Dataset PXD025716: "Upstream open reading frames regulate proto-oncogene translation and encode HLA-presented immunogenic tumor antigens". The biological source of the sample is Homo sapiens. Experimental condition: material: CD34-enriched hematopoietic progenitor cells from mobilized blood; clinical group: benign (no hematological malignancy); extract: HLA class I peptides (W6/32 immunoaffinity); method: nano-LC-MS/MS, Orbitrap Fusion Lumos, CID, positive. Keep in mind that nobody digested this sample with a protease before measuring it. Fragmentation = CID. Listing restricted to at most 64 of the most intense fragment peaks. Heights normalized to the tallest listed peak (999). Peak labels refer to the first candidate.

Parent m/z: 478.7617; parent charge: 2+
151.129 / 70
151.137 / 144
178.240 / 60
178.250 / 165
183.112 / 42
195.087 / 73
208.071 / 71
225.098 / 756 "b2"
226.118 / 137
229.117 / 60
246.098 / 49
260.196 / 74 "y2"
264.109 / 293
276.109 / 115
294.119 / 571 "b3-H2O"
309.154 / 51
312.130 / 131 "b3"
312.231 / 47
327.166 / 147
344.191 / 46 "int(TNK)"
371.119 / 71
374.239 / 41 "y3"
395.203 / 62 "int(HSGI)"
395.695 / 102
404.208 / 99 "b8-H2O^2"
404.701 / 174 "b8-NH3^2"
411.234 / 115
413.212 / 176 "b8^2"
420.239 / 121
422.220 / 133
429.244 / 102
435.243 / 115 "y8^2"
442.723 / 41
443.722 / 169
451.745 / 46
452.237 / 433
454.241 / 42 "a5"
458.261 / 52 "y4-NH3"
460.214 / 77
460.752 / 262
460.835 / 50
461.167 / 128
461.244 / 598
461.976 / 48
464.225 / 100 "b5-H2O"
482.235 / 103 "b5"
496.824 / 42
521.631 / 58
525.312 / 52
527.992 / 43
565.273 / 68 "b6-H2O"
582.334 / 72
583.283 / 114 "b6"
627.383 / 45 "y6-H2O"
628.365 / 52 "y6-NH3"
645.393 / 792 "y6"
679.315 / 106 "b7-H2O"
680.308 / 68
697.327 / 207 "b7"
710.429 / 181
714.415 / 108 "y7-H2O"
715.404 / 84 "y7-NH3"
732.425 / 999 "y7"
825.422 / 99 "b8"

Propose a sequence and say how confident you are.
SHSGITNKL - 99%